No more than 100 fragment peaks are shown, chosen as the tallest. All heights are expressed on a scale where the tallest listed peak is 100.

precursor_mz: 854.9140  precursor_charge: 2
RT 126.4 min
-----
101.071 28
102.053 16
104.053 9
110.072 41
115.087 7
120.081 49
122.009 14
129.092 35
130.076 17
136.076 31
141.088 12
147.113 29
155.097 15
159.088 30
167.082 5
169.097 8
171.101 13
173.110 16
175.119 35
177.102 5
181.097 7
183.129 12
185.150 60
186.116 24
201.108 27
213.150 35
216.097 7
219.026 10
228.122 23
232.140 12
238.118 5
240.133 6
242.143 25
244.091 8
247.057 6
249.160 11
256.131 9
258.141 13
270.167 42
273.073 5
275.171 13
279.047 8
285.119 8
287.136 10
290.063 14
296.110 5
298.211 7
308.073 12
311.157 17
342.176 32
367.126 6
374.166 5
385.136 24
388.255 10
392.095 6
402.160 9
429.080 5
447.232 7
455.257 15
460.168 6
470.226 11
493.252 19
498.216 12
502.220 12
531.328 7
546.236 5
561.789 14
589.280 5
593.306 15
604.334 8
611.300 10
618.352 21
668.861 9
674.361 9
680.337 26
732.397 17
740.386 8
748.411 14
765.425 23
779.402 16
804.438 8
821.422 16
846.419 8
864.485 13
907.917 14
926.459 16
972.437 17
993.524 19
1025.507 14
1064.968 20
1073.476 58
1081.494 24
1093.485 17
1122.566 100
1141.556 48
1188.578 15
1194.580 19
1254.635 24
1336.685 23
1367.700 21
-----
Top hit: QGTDILC[Methylthio]QSITDIQK - fairly high
Modifications: methylthio (MMTS) blocking on C7 | Mass error: -2.2 ppm | Share of listed intensity explained: 14% | Bond coverage: 9 of 14 | Order taken from the database: Q1-T3, C7-Q8, S9-I10, T11-D12
What each peak is: 147.113 [y1], 275.171 [y2], 388.255 [y3], 604.334 [y5], 804.438 [y7], 1081.494 [y9], 1194.580 [y10], 287.136 [b3], 402.160 [b4], 258.141 [y2-NH3], 589.280 [y10-NH3²⁺], 385.136 [b4-NH3], 498.216 [b5-NH3], 611.300 [b6-NH3], 101.071 [a1], 374.166 [a4], 846.419 [precursor-NH3²⁺]

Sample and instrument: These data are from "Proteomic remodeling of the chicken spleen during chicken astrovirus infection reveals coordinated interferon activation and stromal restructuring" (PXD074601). Biological source: Gallus gallus. Sample conditions: strain: specific-pathogen-free White Leghorn; material: spleen; time: 4 days post-infection. The enzyme used for digestion was trypsin. Acquisition instrument: Q Exactive.